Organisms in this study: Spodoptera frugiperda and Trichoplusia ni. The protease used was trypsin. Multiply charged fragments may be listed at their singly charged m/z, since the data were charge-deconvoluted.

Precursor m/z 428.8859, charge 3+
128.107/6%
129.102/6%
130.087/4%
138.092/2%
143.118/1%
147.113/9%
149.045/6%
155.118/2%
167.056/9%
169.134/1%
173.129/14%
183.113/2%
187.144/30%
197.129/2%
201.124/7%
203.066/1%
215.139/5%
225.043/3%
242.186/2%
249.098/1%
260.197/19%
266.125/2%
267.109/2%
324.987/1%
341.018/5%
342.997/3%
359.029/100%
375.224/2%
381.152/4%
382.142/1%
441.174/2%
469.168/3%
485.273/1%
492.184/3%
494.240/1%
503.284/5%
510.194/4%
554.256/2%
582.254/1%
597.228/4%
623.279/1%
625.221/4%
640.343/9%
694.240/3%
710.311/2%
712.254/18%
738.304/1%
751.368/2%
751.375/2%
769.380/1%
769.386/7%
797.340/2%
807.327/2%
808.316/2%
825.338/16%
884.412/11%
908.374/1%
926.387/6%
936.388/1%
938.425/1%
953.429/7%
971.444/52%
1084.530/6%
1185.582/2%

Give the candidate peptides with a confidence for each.
VTLSDEHQDLK
Match probability: 0.99

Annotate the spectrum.
| m/z | ion |
|---|---|
| 147.113 | y1 |
| 260.197 | y2 |
| 375.224 | y3 |
| 503.284 | y4 |
| 640.343 | y5 |
| 769.386 | y6 |
| 884.412 | y7 |
| 971.444 | y8 |
| 1084.530 | y9 |
| 1185.582 | y10 |
| 201.124 | b2 |
| 129.102 | y1-H2O |
| 130.087 | y1-NH3 |
| 242.186 | y2-H2O |
| 485.273 | y4-H2O |
| 751.375 | y6-H2O |
| 953.429 | y8-H2O |
| 183.113 | b2-H2O |
| 173.129 | a2 |
| 381.152 | internal HQD |
| 469.168 | internal SDEH |
| 494.240 | internal HQDL |
| 510.194 | internal DEHQ |

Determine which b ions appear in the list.
b2.